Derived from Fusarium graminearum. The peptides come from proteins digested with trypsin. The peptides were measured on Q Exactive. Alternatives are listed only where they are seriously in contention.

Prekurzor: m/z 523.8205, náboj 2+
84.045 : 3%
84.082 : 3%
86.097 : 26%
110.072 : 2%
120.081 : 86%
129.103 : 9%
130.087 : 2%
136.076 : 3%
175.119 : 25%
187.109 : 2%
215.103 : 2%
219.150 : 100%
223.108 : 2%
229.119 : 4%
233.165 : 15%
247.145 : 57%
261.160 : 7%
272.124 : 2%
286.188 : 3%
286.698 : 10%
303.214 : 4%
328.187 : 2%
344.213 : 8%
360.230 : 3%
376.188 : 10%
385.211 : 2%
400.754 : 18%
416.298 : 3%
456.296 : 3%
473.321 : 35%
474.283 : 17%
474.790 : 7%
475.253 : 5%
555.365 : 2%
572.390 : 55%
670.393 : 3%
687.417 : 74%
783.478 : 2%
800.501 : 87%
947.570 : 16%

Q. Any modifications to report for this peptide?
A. No, none.

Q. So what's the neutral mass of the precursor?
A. Neutral mass = 2 × (m/z − 1.00728) = 1045.626 Da.

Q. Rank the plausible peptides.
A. VFLDVGLKR 99%

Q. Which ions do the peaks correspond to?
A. 84.082 (imm. K-NH3) | 86.097 (imm. L/I) | 120.081 (imm. F) | 175.119 (y1) | 187.109 (int(DV-CO)) | 215.103 (int(DV)) | 219.150 (a2) | 229.119 (int(LD)) | 233.165 (int(FL-CO)) | 247.145 (b2) | 261.160 (int(FL)) | 272.124 (int(DVG)) | 286.188 (y2-NH3) | 286.698 (y5++) | 303.214 (y2) | 328.187 (int(LDV)) | 344.213 (y6++) | 360.230 (b3) | 376.188 (int(FLD)) | 385.211 (int(LDVG)) | 400.754 (y7++) | 416.298 (y3) | 456.296 (y4-NH3) | 473.321 (y4) | 475.253 (b4) | 555.365 (y5-NH3) | 572.390 (y5) | 670.393 (y6-NH3) | 687.417 (y6) | 783.478 (y7-NH3) | 800.501 (y7) | 947.570 (y8)

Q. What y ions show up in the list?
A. y1, y2, y3, y4, y5, y6, y7 and y8.

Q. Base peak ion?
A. The identity of the m/z 219.150 peak is a2: the first 2 residues (VF), charge 1+, minus CO.